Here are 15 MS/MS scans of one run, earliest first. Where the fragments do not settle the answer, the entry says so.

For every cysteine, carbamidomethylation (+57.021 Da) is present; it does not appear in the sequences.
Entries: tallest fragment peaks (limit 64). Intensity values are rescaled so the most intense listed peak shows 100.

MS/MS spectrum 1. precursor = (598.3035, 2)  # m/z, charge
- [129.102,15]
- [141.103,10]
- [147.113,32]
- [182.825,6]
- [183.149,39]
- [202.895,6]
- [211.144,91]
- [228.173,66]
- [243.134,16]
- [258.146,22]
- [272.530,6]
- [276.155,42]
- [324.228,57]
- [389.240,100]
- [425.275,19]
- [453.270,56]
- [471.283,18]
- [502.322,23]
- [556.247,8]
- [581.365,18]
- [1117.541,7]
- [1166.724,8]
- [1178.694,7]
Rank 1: unidentified

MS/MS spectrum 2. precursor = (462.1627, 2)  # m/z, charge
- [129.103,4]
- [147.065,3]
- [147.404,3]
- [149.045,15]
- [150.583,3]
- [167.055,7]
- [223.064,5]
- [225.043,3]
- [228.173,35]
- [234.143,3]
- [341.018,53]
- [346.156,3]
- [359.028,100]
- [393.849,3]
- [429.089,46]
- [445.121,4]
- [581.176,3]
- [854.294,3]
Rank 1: not identified

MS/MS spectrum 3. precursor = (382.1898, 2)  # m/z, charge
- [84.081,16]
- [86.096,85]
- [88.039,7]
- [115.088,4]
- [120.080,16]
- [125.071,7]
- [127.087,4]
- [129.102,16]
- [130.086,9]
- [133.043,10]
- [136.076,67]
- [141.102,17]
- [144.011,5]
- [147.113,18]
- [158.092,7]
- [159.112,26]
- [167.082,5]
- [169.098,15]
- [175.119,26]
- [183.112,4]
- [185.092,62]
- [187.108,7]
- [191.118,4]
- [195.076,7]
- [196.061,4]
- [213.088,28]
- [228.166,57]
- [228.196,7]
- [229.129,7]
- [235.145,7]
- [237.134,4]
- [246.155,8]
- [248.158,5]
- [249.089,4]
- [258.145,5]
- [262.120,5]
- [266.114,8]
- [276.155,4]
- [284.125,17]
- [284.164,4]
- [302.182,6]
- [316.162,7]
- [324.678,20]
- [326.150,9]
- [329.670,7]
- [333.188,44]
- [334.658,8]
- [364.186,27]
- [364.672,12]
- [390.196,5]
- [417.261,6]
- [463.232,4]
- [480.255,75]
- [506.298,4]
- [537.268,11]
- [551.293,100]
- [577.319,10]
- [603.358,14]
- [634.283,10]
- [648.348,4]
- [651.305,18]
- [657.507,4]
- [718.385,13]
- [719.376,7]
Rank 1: DPAFSAR
Confidence: high, 99%
Identified fragments:
- y5, 551.293
- y4, 480.255
- a2, 185.092
- y3, 333.188
- b2, 213.088
- y1, 175.119
- y6(2+), 324.678
- int. PA-CO, 141.102
- b3, 284.125
- immonium F, 120.080
- int. PA, 169.098
- y2, 246.155
- b3-H2O, 266.114
- y1-NH3, 158.092
- a1, 88.039
- y3-NH3, 316.162
- y2-NH3, 229.129
- b2-H2O, 195.076
- y6, 648.348
- y4-NH3, 463.232

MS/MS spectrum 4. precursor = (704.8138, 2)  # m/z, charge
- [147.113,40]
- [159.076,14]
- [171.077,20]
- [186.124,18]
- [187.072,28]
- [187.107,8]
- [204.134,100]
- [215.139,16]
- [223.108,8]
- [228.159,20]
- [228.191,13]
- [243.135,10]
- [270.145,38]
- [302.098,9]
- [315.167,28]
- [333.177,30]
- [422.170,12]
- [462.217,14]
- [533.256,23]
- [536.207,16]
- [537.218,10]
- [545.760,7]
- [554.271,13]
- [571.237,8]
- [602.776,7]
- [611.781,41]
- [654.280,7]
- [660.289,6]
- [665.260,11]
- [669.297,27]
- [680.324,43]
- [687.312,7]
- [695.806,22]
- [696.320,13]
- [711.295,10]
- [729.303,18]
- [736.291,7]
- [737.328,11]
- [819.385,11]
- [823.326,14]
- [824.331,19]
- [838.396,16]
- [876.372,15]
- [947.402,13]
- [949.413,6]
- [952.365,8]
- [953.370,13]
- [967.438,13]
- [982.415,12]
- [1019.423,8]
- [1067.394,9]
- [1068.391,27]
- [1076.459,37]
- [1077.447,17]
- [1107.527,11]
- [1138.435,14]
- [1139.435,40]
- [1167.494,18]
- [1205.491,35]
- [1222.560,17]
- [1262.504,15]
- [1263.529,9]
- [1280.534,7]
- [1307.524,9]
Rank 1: unassigned

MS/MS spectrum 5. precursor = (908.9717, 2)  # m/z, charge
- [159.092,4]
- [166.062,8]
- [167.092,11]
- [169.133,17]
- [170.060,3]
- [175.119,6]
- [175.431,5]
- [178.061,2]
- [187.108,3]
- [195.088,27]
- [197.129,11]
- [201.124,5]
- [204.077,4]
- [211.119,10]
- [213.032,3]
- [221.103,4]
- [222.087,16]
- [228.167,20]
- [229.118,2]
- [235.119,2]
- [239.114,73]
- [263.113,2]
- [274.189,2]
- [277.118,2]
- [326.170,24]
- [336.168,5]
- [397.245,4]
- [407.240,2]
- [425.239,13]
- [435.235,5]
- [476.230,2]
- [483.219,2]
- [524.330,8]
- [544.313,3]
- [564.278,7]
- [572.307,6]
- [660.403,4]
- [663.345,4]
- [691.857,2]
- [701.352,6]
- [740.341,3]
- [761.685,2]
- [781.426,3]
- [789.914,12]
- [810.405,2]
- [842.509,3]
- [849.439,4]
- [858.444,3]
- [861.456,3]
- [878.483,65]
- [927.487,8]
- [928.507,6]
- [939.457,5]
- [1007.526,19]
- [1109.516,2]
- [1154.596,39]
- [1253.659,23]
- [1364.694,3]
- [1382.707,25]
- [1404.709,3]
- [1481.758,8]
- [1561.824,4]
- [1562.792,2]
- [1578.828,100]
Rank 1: unassigned

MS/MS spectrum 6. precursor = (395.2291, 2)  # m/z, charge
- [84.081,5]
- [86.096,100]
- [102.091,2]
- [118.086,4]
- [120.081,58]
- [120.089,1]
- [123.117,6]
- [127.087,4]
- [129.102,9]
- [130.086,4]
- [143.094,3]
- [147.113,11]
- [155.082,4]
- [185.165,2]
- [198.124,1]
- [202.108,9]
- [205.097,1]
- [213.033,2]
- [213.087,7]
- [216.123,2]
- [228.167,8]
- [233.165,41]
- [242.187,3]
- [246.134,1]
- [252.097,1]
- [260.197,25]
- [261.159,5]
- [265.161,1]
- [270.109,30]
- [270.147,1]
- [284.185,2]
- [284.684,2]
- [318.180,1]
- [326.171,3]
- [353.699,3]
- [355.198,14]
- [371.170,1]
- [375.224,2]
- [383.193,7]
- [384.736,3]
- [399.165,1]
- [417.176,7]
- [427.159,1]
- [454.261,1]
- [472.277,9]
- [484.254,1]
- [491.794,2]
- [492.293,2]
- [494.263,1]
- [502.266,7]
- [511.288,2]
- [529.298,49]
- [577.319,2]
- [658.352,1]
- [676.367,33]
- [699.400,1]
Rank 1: LFGPDLK
Confidence: fairly high, 95%
Identified fragments:
- immonium L/I, 86.096
- immonium F, 120.081
- y5, 529.298
- a2, 233.165
- y6, 676.367
- int. GPD, 270.109
- y2, 260.197
- y1, 147.113
- y1-H2O, 129.102
- y4, 472.277
- int. GPDL, 383.193
- int. PD, 213.087
- int. FGPD, 417.176
- b2, 261.159
- immonium K-NH3, 84.081
- y1-NH3, 130.086
- int. GP, 155.082
- int. GP-CO, 127.087
- int. PDL, 326.171
- y2-H2O, 242.187
- y5-H2O, 511.288
- y3, 375.224
- y6-H2O, 658.352
- b3, 318.180
- int. FG, 205.097

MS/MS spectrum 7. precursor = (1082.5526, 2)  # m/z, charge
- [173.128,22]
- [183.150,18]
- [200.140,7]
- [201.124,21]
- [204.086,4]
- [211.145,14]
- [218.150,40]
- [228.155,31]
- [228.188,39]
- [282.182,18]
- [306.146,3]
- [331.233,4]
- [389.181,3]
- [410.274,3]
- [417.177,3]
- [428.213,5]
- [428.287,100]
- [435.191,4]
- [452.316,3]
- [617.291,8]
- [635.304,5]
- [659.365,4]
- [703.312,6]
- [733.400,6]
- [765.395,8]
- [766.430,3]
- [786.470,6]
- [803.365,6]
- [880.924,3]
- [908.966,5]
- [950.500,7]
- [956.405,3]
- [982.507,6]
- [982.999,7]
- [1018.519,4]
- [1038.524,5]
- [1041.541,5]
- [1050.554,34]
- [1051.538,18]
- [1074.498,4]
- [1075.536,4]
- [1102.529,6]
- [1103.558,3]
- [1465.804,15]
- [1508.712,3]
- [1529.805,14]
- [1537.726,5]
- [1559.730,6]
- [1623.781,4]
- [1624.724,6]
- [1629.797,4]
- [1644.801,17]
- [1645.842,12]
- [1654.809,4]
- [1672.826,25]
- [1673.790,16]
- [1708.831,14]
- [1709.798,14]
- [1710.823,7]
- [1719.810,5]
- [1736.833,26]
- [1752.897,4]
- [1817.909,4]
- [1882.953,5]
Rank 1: TVFGTEPDM[Oxidation]IRDGSTIPIAK
Confidence: fairly high, 90%
Identified fragments:
- y4, 428.287
- y2, 218.150
- precursor-CH4SO(2+), 1050.554
- b16, 1736.833
- b16-CH4SO, 1672.826
- a2, 173.128
- b2, 201.124
- int. PIA, 282.182
- y14-CH4SO, 1465.804
- y14, 1529.805
- a16, 1708.831
- b6-H2O, 617.291
- y14(2+), 765.395
- y18-CH4SO(2+), 950.500
- y2-H2O, 200.140
- b15-H2O(2+), 803.365
- b15-CH4SO, 1559.730
- y18(2+), 982.507
- y8, 786.470
- y17(2+), 908.966
- b6, 635.304
- b18-CH4SO, 1882.953
- b16-NH3, 1719.810
- int. FGTE, 435.191
- y3, 331.233
- y12(2+), 659.365
- int. FGT, 306.146
- y4-H2O, 410.274

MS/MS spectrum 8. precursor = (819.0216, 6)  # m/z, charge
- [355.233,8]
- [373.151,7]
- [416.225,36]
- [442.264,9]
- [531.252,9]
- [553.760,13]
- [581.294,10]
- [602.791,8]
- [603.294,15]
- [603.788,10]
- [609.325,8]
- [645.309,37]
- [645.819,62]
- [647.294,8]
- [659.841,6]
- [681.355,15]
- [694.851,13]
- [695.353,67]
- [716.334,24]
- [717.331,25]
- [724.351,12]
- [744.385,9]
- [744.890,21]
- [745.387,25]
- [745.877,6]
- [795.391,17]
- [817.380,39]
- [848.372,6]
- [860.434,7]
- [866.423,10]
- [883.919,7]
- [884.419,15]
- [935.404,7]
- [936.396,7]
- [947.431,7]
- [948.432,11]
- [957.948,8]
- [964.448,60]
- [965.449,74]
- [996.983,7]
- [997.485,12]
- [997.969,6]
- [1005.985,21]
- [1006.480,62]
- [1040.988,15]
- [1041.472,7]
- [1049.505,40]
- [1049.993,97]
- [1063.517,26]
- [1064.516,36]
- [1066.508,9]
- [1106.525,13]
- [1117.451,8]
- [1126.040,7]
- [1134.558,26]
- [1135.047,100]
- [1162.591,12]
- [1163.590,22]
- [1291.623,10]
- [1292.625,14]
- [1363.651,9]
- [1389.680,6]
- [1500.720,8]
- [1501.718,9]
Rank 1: none found
Some peaks fit a peptide that may have been co-isolated: ALGISPFHEHAEVVFTANDSGPR (3+), giving b4 355.233, y4 416.225, b5 442.264, y5 531.252, y7 716.334, y8 817.380, y9 964.448, y10 1063.517, y11 1162.591, y12 1291.623

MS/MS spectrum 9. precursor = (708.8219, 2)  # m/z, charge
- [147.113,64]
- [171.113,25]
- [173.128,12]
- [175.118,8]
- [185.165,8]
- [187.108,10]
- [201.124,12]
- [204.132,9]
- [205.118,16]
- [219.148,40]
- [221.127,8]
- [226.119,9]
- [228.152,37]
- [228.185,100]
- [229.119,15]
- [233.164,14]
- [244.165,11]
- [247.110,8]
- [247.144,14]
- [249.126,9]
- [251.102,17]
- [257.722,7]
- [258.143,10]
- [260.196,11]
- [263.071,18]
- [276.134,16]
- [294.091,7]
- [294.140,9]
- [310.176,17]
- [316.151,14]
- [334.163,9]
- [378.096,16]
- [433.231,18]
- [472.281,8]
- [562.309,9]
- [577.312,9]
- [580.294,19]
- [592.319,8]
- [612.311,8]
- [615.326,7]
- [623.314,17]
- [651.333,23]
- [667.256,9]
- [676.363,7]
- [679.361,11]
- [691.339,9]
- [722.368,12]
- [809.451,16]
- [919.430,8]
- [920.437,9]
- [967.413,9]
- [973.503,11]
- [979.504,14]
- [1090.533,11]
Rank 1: no reliable match

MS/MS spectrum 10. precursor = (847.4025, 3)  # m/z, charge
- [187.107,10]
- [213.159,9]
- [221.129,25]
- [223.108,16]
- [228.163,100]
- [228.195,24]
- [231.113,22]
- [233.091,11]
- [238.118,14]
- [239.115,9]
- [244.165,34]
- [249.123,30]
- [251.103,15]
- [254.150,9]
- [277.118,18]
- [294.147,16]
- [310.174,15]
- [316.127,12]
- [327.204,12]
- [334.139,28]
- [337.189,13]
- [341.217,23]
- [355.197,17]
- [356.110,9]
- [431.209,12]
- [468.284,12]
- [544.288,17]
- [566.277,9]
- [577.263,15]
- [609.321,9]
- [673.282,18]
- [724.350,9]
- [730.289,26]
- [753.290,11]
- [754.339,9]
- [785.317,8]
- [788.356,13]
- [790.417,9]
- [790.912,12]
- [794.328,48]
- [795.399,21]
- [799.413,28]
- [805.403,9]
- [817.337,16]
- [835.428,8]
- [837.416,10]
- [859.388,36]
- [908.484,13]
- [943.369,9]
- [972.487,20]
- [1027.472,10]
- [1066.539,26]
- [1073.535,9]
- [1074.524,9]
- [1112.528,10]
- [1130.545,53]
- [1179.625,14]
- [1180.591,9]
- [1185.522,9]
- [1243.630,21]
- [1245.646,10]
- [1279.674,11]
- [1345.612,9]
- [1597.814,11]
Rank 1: YSTFEEDAPGTVIGTLAEDLHM[Oxidation]K
Confidence: high, 99%
Identified fragments:
- y10, 1130.545
- y7, 859.388
- b3-H2O, 334.139
- y15(2+), 799.413
- y7-CH4SO, 795.399
- y11, 1243.630
- y8, 972.487
- y2-NH3, 277.118
- y4, 544.288
- int. PGTV, 355.197
- a2, 223.108
- y2, 294.147
- b2, 251.103
- y11-CH4SO, 1179.625
- y8-CH4SO, 908.484
- y6, 788.356
- y3, 431.209
- y15-NH3(2+), 790.912
- b2-H2O, 233.091
- y15, 1597.814
- y10-H2O, 1112.528
- y9, 1073.535
- b8, 943.369
- y15-H2O(2+), 790.417

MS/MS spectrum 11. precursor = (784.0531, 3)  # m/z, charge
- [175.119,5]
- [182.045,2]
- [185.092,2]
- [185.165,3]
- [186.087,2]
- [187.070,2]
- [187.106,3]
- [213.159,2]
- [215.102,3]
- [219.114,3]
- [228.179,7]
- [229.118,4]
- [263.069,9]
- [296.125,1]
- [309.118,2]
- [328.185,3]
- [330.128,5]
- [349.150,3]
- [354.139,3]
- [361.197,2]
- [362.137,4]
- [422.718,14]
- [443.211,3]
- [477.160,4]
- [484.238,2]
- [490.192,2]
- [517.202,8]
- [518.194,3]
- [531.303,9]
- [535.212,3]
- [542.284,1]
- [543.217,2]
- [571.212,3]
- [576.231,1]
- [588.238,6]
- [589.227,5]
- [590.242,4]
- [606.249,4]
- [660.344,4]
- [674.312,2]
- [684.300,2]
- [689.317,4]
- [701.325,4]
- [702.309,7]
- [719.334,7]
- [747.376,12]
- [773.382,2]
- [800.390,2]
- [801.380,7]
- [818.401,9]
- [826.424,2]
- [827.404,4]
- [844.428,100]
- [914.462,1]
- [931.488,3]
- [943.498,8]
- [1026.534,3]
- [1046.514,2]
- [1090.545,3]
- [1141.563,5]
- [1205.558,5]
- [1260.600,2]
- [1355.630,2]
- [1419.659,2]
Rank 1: EGANYALVIDVDM[Oxidation]VPSEGLWR
Confidence: high, 99%
Identified fragments:
- y7, 844.428
- y7(2+), 422.718
- y6, 747.376
- b8, 818.401
- y4, 531.303
- int. DM[Oxidation], 263.069
- b5-H2O, 517.202
- y8, 943.498
- b7-NH3, 702.309
- b8-NH3, 801.380
- b7, 719.334
- b6-H2O, 588.238
- y10, 1205.558
- y1, 175.119
- int. DVD, 330.128
- y10-CH4SO, 1141.563
- b6-NH3, 589.227
- b7-H2O, 701.325
- y5, 660.344
- int. VDM[Oxidation], 362.137
- b6, 606.249
- y7-NH3, 827.404
- int. ID, 229.118
- int. IDVD, 443.211
- b9, 931.488
- int. VID, 328.185
- int. DV-CO, 187.106
- b4-H2O, 354.139
- int. ANY, 349.150
- y9-CH4SO, 1026.534
- int. DV, 215.102
- int. LV-CO, 185.165
- b5, 535.212
- b10, 1046.514
- y7-H2O, 826.424
- y2, 361.197
- int. PS, 185.092
- b8-H2O, 800.390
- b12, 1260.600
- int. LV, 213.159
- y12, 1419.659
- int. PSEGL, 484.238
- int. AN, 186.087
- b2, 187.070
- b9-NH3, 914.462

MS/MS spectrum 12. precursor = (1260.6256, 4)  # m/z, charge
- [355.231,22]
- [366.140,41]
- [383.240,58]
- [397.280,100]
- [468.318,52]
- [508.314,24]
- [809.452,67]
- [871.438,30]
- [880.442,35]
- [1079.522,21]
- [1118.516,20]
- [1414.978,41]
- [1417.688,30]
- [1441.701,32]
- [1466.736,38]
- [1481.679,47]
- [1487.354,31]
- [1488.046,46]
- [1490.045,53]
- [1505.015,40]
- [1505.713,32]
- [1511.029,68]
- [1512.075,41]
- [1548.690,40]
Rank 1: no confident match

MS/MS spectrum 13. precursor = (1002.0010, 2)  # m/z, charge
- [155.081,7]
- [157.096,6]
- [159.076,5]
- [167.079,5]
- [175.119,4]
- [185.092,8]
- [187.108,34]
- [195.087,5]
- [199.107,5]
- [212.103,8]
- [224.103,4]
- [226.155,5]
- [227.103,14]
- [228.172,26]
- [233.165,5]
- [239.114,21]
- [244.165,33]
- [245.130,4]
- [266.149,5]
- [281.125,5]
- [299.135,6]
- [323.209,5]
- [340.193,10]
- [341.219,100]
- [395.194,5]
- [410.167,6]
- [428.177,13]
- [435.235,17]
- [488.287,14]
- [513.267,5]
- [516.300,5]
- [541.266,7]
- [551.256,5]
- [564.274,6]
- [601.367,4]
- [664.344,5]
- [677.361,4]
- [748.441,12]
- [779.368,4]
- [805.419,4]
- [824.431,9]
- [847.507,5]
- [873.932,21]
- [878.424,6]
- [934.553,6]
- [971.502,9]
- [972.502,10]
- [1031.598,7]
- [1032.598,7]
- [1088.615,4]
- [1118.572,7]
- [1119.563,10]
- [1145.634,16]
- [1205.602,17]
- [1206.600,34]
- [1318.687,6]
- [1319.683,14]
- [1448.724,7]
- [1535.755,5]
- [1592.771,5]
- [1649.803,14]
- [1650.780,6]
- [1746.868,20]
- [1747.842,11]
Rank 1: TGVPGGSEISFFFLEPYR
Confidence: fairly high, 90%
Identified fragments:
- y9, 1205.602
- y3, 435.235
- y7 iso1, 972.502
- y7, 971.502
- y6, 824.431
- y8, 1118.572
- y10, 1318.687
- y4, 564.274
- b2, 159.076
- y1, 175.119
- y5, 677.361

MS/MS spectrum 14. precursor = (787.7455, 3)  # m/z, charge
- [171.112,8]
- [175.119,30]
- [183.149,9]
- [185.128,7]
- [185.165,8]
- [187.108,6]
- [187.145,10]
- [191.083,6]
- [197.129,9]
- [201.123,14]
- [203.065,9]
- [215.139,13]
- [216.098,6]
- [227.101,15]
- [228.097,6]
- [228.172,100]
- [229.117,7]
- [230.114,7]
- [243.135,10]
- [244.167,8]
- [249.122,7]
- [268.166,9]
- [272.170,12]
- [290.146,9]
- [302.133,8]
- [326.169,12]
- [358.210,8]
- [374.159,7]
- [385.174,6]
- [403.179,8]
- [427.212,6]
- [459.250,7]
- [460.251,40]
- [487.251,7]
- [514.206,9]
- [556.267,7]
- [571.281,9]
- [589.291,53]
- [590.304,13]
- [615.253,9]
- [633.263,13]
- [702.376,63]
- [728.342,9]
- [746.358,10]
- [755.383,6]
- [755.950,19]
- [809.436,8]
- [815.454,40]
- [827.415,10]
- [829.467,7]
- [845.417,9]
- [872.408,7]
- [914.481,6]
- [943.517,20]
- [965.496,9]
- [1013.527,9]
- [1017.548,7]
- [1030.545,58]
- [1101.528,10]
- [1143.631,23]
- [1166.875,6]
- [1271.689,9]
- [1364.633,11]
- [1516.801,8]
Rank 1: SDVTETLVSGTQLSQLIEGLDR
Confidence: high, 99%
Identified fragments:
- y6, 702.376
- y9, 1030.545
- y5, 589.291
- y7, 815.454
- y4, 460.251
- y1, 175.119
- y10, 1143.631
- y8, 943.517
- int. VT, 201.123
- int. TL, 215.139
- b6, 633.263
- b7, 746.358
- b8-H2O, 827.415
- int. TL-CO, 187.145
- int. IE, 243.135
- b2, 203.065
- y5-H2O, 571.281
- b6-H2O, 615.253
- b7-H2O, 728.342
- int. TL-H2O, 197.129
- b5-H2O, 514.206
- y2, 290.146
- b8, 845.417
- y11, 1271.689
- y9-NH3, 1013.527
- int. GL, 171.112
- y14, 1516.801
- b4, 403.179
- b3, 302.133
- int. LD, 229.117
- int. TQ, 230.114
- b4-H2O, 385.174
- int. VS, 187.108
- int. SQ, 216.098

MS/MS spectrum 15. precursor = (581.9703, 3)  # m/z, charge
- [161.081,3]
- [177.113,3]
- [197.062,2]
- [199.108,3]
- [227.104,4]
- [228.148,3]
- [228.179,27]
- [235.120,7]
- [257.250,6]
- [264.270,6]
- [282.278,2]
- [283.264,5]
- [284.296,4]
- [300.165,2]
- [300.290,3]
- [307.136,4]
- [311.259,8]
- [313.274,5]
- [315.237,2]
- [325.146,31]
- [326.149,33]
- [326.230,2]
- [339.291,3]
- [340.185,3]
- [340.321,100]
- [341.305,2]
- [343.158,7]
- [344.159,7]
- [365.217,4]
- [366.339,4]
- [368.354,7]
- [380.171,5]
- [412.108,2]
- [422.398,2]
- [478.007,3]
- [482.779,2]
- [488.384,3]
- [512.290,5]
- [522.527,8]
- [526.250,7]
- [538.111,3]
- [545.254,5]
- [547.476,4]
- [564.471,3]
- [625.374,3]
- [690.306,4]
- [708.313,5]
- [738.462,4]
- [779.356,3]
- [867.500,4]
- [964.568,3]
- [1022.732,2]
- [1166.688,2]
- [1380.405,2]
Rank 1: unassigned
Some peaks fit a peptide that may have been co-isolated: HPYFYAPELLFFAK (3+), giving b2 235.120, y3 365.217, y4 512.290, b4 545.254, y5 625.374, b5 708.313, b6 779.356, y7 867.500

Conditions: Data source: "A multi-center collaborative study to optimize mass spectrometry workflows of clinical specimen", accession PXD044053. Sampled organism(s): Homo sapiens. Protein digestion was performed with trypsin. The fragmentation method was HCD.